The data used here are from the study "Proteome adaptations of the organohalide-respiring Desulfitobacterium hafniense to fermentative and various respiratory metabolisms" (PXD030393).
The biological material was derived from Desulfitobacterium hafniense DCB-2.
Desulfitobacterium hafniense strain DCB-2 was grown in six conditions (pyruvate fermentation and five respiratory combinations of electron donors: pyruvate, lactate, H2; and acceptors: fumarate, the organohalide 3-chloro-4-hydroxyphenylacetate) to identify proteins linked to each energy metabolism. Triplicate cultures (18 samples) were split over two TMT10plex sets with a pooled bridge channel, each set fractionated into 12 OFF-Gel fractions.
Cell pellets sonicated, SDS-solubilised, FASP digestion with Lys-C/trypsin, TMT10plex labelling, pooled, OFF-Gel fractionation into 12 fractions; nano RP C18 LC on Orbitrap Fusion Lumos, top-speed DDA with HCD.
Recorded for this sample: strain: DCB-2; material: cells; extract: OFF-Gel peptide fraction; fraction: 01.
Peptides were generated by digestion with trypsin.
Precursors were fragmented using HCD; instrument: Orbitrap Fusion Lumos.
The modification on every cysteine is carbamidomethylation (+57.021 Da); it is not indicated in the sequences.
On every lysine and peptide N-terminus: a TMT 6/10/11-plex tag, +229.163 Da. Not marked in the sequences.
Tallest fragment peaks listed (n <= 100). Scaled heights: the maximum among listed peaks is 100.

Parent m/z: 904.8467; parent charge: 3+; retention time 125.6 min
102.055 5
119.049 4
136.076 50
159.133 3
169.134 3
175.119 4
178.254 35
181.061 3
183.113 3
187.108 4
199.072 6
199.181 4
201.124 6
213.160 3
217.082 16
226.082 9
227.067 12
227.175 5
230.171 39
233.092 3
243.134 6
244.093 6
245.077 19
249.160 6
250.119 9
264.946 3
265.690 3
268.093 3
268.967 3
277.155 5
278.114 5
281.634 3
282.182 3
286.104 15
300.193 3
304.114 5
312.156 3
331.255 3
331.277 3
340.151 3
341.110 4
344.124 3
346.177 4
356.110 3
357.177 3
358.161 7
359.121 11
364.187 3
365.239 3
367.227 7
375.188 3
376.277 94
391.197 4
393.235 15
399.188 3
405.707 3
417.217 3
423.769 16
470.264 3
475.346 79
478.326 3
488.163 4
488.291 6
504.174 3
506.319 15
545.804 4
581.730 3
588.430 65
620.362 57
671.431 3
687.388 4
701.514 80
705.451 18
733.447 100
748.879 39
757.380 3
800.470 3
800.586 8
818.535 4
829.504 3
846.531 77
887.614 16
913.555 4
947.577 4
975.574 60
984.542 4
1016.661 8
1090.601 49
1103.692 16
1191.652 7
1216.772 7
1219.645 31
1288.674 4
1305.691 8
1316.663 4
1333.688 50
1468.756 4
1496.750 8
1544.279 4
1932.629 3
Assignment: YLNILEDENYLSESVILVK
Confidence in the match: 0.99
Mods: only the fixed ones
Explained intensity: 85%
Cleavages seen: 18 of 18
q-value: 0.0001
Taxon: Desulfitobacterium hafniense
Measured neutral mass: 2711.518 Da
Order not shown by the fragments: none
Peak annotations: 102.055 [immonium E], 136.076 [immonium Y], 183.113 [LS-H2O internal], 187.108 [SV internal], 199.072 [SE-H2O internal], 199.181 [IL-CO internal], 201.124 [LS internal], 213.160 [VI internal], 217.082 [SE internal], 226.082 [EN-H2O internal], 227.067 [ED-H2O internal], 227.175 [IL internal], 230.171 [tag ion], 243.134 [LE internal], 244.093 [EN internal], 245.077 [ED internal], 249.160 [YL-CO internal], 250.119 [NY-CO internal], 277.155 [YL internal], 278.114 [NY internal], 282.182 [SVI-H2O internal], 286.104 [SES-H2O internal], 300.193 [SVI internal], 304.114 [SES internal], 340.151 [LED-H2O internal], 341.110 [DEN-H2O internal], 346.177 [YLS-H2O internal], 358.161 [LED internal], 359.121 [DEN internal], 364.187 [YLS internal], 365.239 [a(1)], 376.277 [y(1)], 391.197 [NYL internal], 393.235 [b(1)], 470.264 [NILE internal], 475.346 [y(2)], 478.326 [a(2)], 488.163 [EDEN internal], 506.319 [b(2)], 588.430 [y(3)], 620.362 [b(3)], 701.514 [y(4)], 705.451 [a(4)], 733.447 [b(4)], 800.586 [y(5)], 818.535 [a(5)], 829.504 [b(5)-NH3], 846.531 [b(5)], 887.614 [y(6)], 947.577 [a(6)], 975.574 [b(6)], 1016.661 [y(7)], 1090.601 [b(7)], 1103.692 [y(8)], 1191.652 [a(8)], 1216.772 [y(9)], 1219.645 [b(8)], 1305.691 [a(9)], 1316.663 [b(9)-NH3], 1333.688 [b(9)], 1468.756 [a(10)], 1496.750 [b(10)]